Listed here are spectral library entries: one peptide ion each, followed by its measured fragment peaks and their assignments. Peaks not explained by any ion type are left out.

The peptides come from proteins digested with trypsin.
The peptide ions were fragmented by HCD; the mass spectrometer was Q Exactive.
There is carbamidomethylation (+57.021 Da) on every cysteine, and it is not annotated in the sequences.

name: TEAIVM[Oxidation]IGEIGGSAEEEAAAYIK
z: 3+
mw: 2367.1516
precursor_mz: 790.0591
(203.104) 50 [a2]
(231.099) 94 [b2]
(260.199) 42 [y2]
(300.159) 21 [int(IGE)]
(302.137) 100 [b3]
(306.146) 18 [int(AAY)]
(318.151) 17 [int(M[Oxidation]IG)]
(360.199) 18 [int(IVM[Oxidation])]
(423.264) 41 [y3]
(447.193) 23 [int(M[Oxidation]IGE)]
(494.301) 48 [y4]
(514.292) 21 [b5]
(565.341) 33 [y5]
(636.375) 41 [y6]
(643.320) 17 [b6-H2O]
(661.328) 23 [b6]
(765.424) 36 [y7]
(894.459) 45 [y8]
(960.482) 23 [b9]
(1023.505) 35 [y9]
(1094.546) 21 [y10]
(1295.620) 29 [y13]
Confidence in the match: 0.99

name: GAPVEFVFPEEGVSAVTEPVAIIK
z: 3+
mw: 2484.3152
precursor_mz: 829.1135
(226.118) 35 [b3]
(260.197) 31 [y2]
(268.165) 59 [int(APV)]
(297.192) 9 [a4]
(325.188) 9 [b4]
(326.170) 67 [int(PVE)]
(356.144) 45 [int(PEE)]
(373.280) 20 [y3]
(374.171) 9 [int(FPE)]
(376.186) 10 [int(VEF)]
(381.249) 44 [int(PVAI)]
(413.166) 34 [int(PEEG)]
(444.318) 25 [y4]
(473.238) 39 [int(PVEF)]
(494.333) 12 [int(PVAII)]
(503.213) 10 [int(FPEE)]
(512.233) 22 [int(PEEGV)]
(572.306) 26 [int(PVEFV)]
(601.296) 19 [b6]
(640.438) 100 [y6]
(700.367) 25 [b7]
(719.376) 28 [int(PVEFVF)]
(751.473) 11 [y7-H2O]
(769.481) 24 [y7]
(847.432) 20 [b8]
(870.530) 78 [y8]
(969.595) 36 [y9]
(1040.639) 14 [y10]
(1127.665) 38 [y11]
Confidence in the match: 0.99

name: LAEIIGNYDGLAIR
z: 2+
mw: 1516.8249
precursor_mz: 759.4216
(136.076) 99 [imm(Y)]
(157.134) 43 [a2]
(171.113) 7 [int(IG)]
(173.092) 8 [int(AE-CO)]
(175.119) 27 [y1]
(185.129) 100 [b2]
(199.180) 12 [int(II-CO)]
(201.087) 25 [int(AE)]
(215.139) 30 [int(EI-CO)]
(227.176) 11 [int(II)]
(242.150) 7 [int(GLA)]
(243.133) 18 [int(EI)]
(250.119) 27 [int(NY-CO)]
(278.114) 12 [int(NY)]
(286.176) 8 [a3]
(314.171) 95 [b3]
(335.136) 12 [int(GNY)]
(336.119) 16 [int(YDG)]
(399.260) 13 [a4]
(427.255) 15 [b4]
(529.346) 64 [y5]
(644.373) 9 [y6]
(807.433) 11 [y7]
(978.500) 70 [y9]
(1091.585) 38 [y10]
Confidence in the match: 0.99

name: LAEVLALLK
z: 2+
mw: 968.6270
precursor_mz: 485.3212
(72.081) 17 [imm(V)]
(84.044) 7 [imm(E-H2O)]
(84.081) 8 [imm(K-NH3)]
(86.096) 100 [imm(L/I)]
(102.055) 3 [imm(E)]
(129.102) 10 [y1-H2O]
(130.086) 6 [y1-NH3]
(147.113) 11 [y1]
(157.134) 28 [a2]
(185.129) 11 [b2]
(185.165) 3 [int(VL-CO)]
(199.180) 5 [int(LL-CO)]
(201.086) 2 [int(AE)]
(201.123) 9 [int(EV-CO)]
(213.159) 3 [int(VL)]
(227.175) 3 [int(LL)]
(229.118) 12 [int(EV)]
(260.198) 7 [y2]
(298.214) 3 [int(LAL)]
(300.154) 10 [int(AEV)]
(342.202) 5 [int(EVL)]
(413.239) 7 [b4]
(444.320) 2 [y4]
(557.402) 2 [y5]
Confidence in the match: 0.99

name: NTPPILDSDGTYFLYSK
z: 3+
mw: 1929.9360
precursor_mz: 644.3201
(136.075) 100 [imm(Y)]
(147.112) 24 [y1]
(175.070) 8 [int(DS-CO)]
(183.148) 27 [int(PI-CO)]
(185.055) 8 [int(DS-H2O)]
(188.102) 34 [a2]
(195.112) 8 [int(PP)]
(198.085) 6 [b2-H2O]
(199.105) 5 [y3^2]
(201.122) 6 [int(LD-CO)]
(203.065) 11 [int(DS)]
(211.143) 20 [int(PI)]
(216.097) 22 [b2]
(216.132) 21 [y2-H2O]
(229.117) 18 [int(LD)]
(233.164) 12 [int(FL-CO)]
(234.144) 63 [y2]
(261.159) 17 [int(FL)]
(283.142) 21 [int(YF-CO)]
(295.139) 8 [b3-H2O]
(308.195) 58 [int(PPI)]
(311.137) 23 [int(YF)]
(397.205) 63 [y3]
(421.277) 25 [int(PPIL)]
(424.219) 10 [int(YFL)]
(439.252) 7 [int(PILD)]
(505.275) 9 [b5-H2O]
(506.261) 6 [b5-NH3]
(510.290) 27 [y4]
(523.285) 6 [b5]
(536.304) 35 [int(PPILD)]
(657.358) 38 [y5]
(820.418) 22 [y6]
(978.484) 6 [y8]
Confidence in the match: 0.99